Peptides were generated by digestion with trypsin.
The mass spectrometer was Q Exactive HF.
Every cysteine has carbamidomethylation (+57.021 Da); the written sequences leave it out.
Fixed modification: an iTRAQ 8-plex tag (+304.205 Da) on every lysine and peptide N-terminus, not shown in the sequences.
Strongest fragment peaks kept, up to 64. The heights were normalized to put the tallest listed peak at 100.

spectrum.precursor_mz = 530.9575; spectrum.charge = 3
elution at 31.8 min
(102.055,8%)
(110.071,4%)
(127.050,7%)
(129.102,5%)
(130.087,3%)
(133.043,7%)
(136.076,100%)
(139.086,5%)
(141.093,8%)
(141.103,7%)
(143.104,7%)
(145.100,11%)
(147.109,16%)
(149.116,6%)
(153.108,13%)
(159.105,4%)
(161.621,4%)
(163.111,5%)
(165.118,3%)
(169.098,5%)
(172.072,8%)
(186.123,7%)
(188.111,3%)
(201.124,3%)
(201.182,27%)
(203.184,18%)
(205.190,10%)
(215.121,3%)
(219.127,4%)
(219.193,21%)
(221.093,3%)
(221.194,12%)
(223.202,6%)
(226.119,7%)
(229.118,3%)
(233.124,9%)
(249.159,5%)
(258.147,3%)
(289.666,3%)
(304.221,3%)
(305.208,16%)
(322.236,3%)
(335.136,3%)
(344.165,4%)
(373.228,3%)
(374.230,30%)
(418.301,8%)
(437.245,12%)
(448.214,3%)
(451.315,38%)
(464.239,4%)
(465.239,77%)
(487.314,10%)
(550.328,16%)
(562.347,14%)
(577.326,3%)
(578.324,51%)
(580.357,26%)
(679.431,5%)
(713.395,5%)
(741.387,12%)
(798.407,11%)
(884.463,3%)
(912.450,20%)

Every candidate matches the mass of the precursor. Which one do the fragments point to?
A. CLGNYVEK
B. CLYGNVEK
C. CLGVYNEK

Candidate B: CLYGNVEK.

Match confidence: 90%
Marked peaks: E immonium 102.06, C(cam) immonium 133.04, Y immonium 136.08, internal GN 172.07, internal VE-CO 201.12, internal YG 221.09, internal VE 229.12, cleaved tag 305.21, a1 437.25, internal LYGN 448.21, y1 451.32, b1 465.24, a2 550.33, y2-H2O 562.35, b2 578.32, y2 580.36, y3 679.43, a3 713.40, b3 741.39, b4 798.41, b5 912.45